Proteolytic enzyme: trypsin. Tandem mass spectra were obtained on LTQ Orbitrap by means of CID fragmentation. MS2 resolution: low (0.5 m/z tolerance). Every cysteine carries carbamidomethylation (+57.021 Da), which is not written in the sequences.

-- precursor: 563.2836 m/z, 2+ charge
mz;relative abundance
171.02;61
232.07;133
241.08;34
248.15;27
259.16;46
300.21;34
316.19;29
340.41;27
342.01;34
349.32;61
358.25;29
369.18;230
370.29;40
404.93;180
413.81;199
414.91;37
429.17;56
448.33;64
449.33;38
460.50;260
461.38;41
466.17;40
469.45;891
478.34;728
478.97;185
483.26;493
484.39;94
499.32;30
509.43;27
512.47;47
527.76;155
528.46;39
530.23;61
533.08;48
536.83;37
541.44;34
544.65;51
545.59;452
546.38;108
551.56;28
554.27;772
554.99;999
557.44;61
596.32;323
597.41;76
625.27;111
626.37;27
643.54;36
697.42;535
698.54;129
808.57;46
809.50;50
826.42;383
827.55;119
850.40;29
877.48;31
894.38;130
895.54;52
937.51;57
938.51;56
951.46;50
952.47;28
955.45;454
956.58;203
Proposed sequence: AVEETLNHGR
Probability: 0.99
Formula: C46H76N16O17
Calculated monoisotopic mass: 1124.5574 Da
Mass error: -4.3 ppm
Bonds covered: 9 of 9
Assignments:
554.27: prec-H2O++
478.34: y8++
697.42: y6
483.26: y4
955.45: y8
826.42: y7
596.32: y5
369.18: y3
956.58: y8 iso1
413.81: y7++
404.93: y7-H2O++
527.76: y9++
232.07: y2
894.38: b8
698.54: y6 iso1
827.55: y7 iso1
625.27: b6-H2O
484.39: y4 iso1
597.41: y5 iso1
171.02: b2
349.32: y6++
530.23: b5
937.51: y8-H2O
429.17: b4
895.54: b8 iso1
951.46: b9
370.29: y3 iso1
466.17: y4-NH3
300.21: b3
877.48: b8-NH3
952.47: b9 iso1
626.37: b6-H2O iso1